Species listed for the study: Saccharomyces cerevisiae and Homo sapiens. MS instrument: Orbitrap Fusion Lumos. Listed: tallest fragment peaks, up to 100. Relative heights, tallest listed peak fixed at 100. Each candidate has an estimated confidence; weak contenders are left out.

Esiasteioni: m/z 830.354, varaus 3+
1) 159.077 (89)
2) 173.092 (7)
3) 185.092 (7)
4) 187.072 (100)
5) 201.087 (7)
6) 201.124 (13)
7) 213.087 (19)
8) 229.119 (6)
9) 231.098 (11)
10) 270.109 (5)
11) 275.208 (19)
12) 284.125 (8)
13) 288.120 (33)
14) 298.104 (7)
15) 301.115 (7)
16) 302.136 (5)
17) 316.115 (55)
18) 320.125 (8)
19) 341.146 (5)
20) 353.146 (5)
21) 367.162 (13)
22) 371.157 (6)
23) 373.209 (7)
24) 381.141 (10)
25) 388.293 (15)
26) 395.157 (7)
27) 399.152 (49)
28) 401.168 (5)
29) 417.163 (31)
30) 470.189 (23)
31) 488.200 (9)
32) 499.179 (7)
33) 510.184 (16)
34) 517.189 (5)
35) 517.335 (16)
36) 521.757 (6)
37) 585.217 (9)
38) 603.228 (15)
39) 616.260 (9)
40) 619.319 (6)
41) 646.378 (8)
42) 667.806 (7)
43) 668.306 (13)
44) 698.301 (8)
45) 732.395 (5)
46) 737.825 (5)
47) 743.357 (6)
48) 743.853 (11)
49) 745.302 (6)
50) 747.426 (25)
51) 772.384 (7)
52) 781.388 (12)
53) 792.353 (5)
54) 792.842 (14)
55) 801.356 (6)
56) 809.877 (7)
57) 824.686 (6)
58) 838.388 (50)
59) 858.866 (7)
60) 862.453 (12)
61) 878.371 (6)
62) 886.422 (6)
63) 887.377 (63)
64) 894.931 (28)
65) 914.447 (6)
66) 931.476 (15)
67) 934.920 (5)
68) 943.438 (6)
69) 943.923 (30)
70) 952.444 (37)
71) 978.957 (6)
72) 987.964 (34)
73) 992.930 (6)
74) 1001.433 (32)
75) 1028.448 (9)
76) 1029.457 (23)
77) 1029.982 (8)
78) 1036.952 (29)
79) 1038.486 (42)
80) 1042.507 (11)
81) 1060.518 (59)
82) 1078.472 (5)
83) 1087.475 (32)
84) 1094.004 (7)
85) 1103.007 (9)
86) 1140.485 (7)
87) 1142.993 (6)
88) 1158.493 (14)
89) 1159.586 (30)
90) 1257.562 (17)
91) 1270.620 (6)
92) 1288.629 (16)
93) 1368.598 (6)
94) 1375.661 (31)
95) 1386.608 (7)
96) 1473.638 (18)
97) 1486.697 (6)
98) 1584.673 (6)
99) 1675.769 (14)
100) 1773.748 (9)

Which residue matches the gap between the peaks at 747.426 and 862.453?
Observed 115.027, residue mass 115.027, matched to aspartate (D).

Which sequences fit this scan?
DAETADIGDQSEVES(+79.97)DTEELKK
Match confidence: very high, 98%

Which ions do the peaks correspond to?
a2 (159.077); int(TA) (173.092); b2 (187.072); int(AE) (201.087); int(DI-CO) (201.124); int(ET-H2O) (213.087); int(DI) (229.119); int(ET) (231.098); y2 (275.208); int(AET-H2O) (284.125); a3 (288.120); b3-H2O (298.104); int(GDQ) (301.115); int(AET) (302.136); b3 (316.115); y3 (388.293); b4-H2O (399.152); int(DIGD) (401.168); b4 (417.163); b5-H2O (470.189); b5 (488.200); y4 (517.335); b6-H2O (585.217); b6 (603.228); y5 (646.378); b7-H2O (698.301); y6 (747.426); y13-H2O^2 (792.353); y13-NH3^2 (792.842); y13^2 (801.356); y14-H3PO4^2 (809.877); parent-NH3^3 (824.686); y15-H3PO4^2 (838.388); y14^2 (858.866); y7 (862.453); y15-H2O^2 (878.371); y15^2 (887.377); y16-H3PO4^2 (894.931); y8-H3PO4 (931.476); y16-H2O^2 (934.920); y16^2 (943.923); y17-H3PO4^2 (952.444); y18-H3PO4^2 (987.964); y17^2 (1001.433); y8 (1029.457); y18^2 (1036.952); y19-H3PO4^2 (1038.486); y9-H3PO4 (1060.518); y19-H2O^2 (1078.472); y19^2 (1087.475); y20-H3PO4^2 (1103.007); y9-H2O (1140.485); y20-H2O^2 (1142.993); y9 (1158.493); y10-H3PO4 (1159.586); y10 (1257.562); y11-H3PO4 (1288.629); y11-H2O (1368.598); y12-H3PO4 (1375.661); y11 (1386.608); y12 (1473.638); y13-NH3 (1584.673); y15-H3PO4 (1675.769); y15 (1773.748)